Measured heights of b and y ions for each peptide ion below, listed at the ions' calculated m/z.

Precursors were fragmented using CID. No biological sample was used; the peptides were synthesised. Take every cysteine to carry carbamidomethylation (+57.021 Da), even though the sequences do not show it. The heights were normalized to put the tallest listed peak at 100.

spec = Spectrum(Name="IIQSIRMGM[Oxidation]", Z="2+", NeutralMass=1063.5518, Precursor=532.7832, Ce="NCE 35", msms={
    951.48: (2, "y8"),
    899.51: (28, "b8"),
    842.49: (11, "b7"),
    838.39: (100, "y7"),
    711.45: (51, "b6"),
    710.33: (83, "y6"),
    623.30: (23, "y5"),
    555.35: (10, "b5"),
    510.22: (63, "y4"),
    476.24: (18, "y8 2+"),
    450.26: (19, "b8 2+"),
    442.27: (15, "b4"),
    419.70: (87, "y7 2+"),
    356.23: (6, "b6 2+"),
    355.23: (39, "b3"),
    354.12: (24, "y3"),
    312.15: (2, "y5 2+"),
    255.61: (2, "y4 2+"),
    227.18: (36, "b2"),
    223.07: (12, "y2"),
    166.05: (50, "y1")
})

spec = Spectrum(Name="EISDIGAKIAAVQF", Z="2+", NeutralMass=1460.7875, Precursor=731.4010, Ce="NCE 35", msms={
    1219.67: (6, "y12"),
    1168.66: (100, "b12"),
    1132.64: (5, "y11"),
    1069.59: (37, "b11"),
    1017.61: (7, "y10"),
    998.55: (56, "b10"),
    927.51: (20, "b9"),
    904.53: (51, "y9"),
    847.50: (9, "y8"),
    814.43: (9, "b8"),
    776.47: (13, "y7"),
    686.34: (22, "b7"),
    666.88: (6, "y13 2+"),
    648.86: (79, "b13 2+"),
    615.30: (87, "b6"),
    610.34: (4, "y12 2+"),
    584.83: (35, "b12 2+"),
    566.82: (2, "y11 2+"),
    558.28: (22, "b5"),
    535.29: (15, "y5"),
    499.78: (2, "b10 2+"),
    464.25: (20, "y4"),
    445.19: (10, "b4"),
    393.21: (10, "y3"),
    388.74: (1, "y7 2+"),
    330.17: (2, "b3"),
    294.14: (30, "y2"),
    243.13: (2, "b2")
})

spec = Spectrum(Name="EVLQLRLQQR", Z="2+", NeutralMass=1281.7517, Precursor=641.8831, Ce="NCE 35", msms={
    1108.65: (30, "b9"),
    1054.65: (1, "y8"),
    980.59: (14, "b8"),
    941.56: (1, "y7"),
    852.53: (7, "b7"),
    813.51: (2, "y6"),
    739.45: (13, "b6"),
    700.42: (1, "y5"),
    583.34: (3, "b5"),
    577.36: (100, "y9 2+"),
    554.83: (2, "b9 2+"),
    544.32: (29, "y4"),
    527.83: (11, "y8 2+"),
    471.29: (4, "y7 2+"),
    470.26: (3, "b4"),
    431.24: (9, "y3"),
    407.26: (3, "y6 2+"),
    350.71: (1, "y5 2+"),
    342.20: (3, "b3"),
    303.18: (6, "y2"),
    229.12: (7, "b2")
})

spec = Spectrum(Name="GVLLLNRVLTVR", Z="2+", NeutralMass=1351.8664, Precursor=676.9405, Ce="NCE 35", msms={
    1196.78: (11, "y10"),
    1178.76: (74, "b11"),
    1079.69: (26, "b10"),
    978.65: (45, "b9"),
    970.62: (8, "y8"),
    865.56: (29, "b8"),
    857.53: (8, "y7"),
    766.49: (50, "b7"),
    743.49: (11, "y6"),
    648.43: (100, "y11 2+"),
    610.39: (26, "b6"),
    589.88: (24, "b11 2+"),
    587.39: (68, "y5"),
    542.35: (89, "y9 2+"),
    540.35: (32, "b10 2+"),
    496.35: (13, "b5"),
    489.83: (5, "b9 2+"),
    488.32: (47, "y4"),
    485.81: (11, "y8 2+"),
    433.28: (8, "b8 2+"),
    429.27: (5, "y7 2+"),
    383.75: (8, "b7 2+"),
    383.27: (18, "b4"),
    375.24: (29, "y3"),
    372.25: (5, "y6 2+"),
    274.19: (11, "y2"),
    270.18: (34, "b3")
})

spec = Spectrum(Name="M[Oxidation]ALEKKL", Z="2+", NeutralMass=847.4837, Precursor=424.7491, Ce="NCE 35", msms={
    717.40: (30, "b6"),
    701.46: (14, "y6"),
    630.42: (47, "y5"),
    589.30: (5, "b5"),
    517.33: (34, "y4"),
    461.21: (59, "b4"),
    388.29: (72, "y3"),
    359.20: (100, "b6 2+"),
    351.23: (11, "y6 2+"),
    332.16: (72, "b3"),
    315.71: (8, "y5 2+"),
    295.15: (2, "b5 2+"),
    260.20: (34, "y2"),
    259.17: (2, "y4 2+"),
    219.08: (29, "b2"),
    132.10: (9, "y1")
})

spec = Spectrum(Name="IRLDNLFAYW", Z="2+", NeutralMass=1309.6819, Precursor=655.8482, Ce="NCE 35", msms={
    1106.60: (78, "b9"),
    1041.50: (4, "y8"),
    943.54: (100, "b8"),
    928.42: (9, "y7"),
    872.50: (38, "b7"),
    813.39: (6, "y6"),
    725.43: (41, "b6"),
    612.35: (35, "b5"),
    599.31: (5, "y9 2+"),
    586.27: (17, "y4"),
    553.80: (60, "b9 2+"),
    498.30: (17, "b4"),
    472.27: (23, "b8 2+"),
    439.20: (28, "y3"),
    383.28: (6, "b3"),
    368.16: (75, "y2"),
    363.22: (1, "b6 2+"),
    205.10: (48, "y1")
})

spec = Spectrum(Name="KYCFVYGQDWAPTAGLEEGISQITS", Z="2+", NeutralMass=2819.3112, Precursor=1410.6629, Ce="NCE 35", msms={
    1986.91: (19, "b17"),
    1959.93: (20, "y19"),
    1902.91: (4, "y18"),
    1857.86: (28, "b16"),
    1774.85: (9, "y17"),
    1744.78: (9, "b15"),
    1687.76: (72, "b14"),
    1659.82: (28, "y16"),
    1616.72: (28, "b13"),
    1515.67: (7, "b12"),
    1473.74: (59, "y15"),
    1418.62: (84, "b11"),
    1358.14: (43, "b24 2+"),
    1347.58: (100, "b10"),
    1307.62: (72, "b23 2+"),
    1305.65: (6, "y13"),
    1251.08: (11, "b22 2+"),
    1204.61: (17, "y12"),
    1187.05: (7, "b21 2+"),
    1161.50: (55, "b9"),
    1143.53: (13, "b20 2+"),
    1133.57: (23, "y11"),
    1086.99: (5, "b19 2+"),
    1076.55: (7, "y10"),
    1058.48: (4, "b18 2+"),
    1046.48: (36, "b8"),
    993.96: (2, "b17 2+"),
    963.46: (15, "y9"),
    929.44: (4, "b16 2+"),
    918.42: (11, "b7"),
    861.40: (37, "b6"),
    844.38: (3, "b14 2+"),
    834.42: (18, "y8"),
    808.86: (2, "b13 2+"),
    758.34: (3, "b12 2+"),
    705.38: (8, "y7"),
    698.33: (43, "b5"),
    648.36: (2, "y6"),
    599.26: (9, "b4"),
    535.27: (8, "y5"),
    452.20: (2, "b3"),
    448.24: (2, "y4")
})

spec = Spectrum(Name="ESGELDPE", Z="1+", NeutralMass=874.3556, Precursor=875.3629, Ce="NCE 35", msms={
    728.31: (13, "b7"),
    659.29: (1, "y6"),
    631.26: (100, "b6"),
    516.23: (7, "b5"),
    473.22: (3, "y4"),
    403.15: (3, "b4"),
    360.14: (6, "y3"),
    245.11: (1, "y2")
})

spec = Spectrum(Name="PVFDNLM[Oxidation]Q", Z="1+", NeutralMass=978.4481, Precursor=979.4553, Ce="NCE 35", msms={
    882.40: (2, "y7"),
    833.39: (100, "b7"),
    783.33: (40, "y6"),
    686.35: (76, "b6"),
    636.27: (8, "y5"),
    573.27: (19, "b5"),
    521.24: (16, "y4"),
    459.22: (23, "b4"),
    407.20: (9, "y3"),
    344.20: (2, "b3"),
    294.11: (7, "y2")
})

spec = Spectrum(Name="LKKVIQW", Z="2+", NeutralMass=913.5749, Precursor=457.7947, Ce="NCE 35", msms={
    801.50: (9, "y6"),
    710.49: (100, "b6"),
    673.40: (87, "y5"),
    582.43: (36, "b5"),
    545.31: (5, "y4"),
    469.35: (19, "b4"),
    446.24: (26, "y3"),
    401.25: (26, "y6 2+"),
    370.28: (9, "b3"),
    355.75: (23, "b6 2+"),
    337.21: (6, "y5 2+"),
    333.16: (42, "y2"),
    291.72: (2, "b5 2+"),
    242.19: (30, "b2"),
    205.10: (53, "y1")
})

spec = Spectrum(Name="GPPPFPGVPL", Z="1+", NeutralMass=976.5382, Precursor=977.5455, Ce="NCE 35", msms={
    920.52: (1, "y9"),
    846.45: (5, "b9"),
    823.47: (47, "y8"),
    749.40: (100, "b8"),
    726.42: (1, "y7"),
    650.33: (20, "b7"),
    629.37: (1, "y6"),
    593.31: (2, "b6"),
    496.26: (8, "b5"),
    482.30: (14, "y5")
})

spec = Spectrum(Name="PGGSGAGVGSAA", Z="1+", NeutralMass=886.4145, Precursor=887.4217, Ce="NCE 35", msms={
    798.37: (100, "b11"),
    790.37: (60, "y11"),
    733.35: (17, "y10"),
    727.34: (69, "b10"),
    640.30: (37, "b9"),
    583.28: (87, "b8"),
    484.22: (13, "b7"),
    427.19: (51, "b6")
})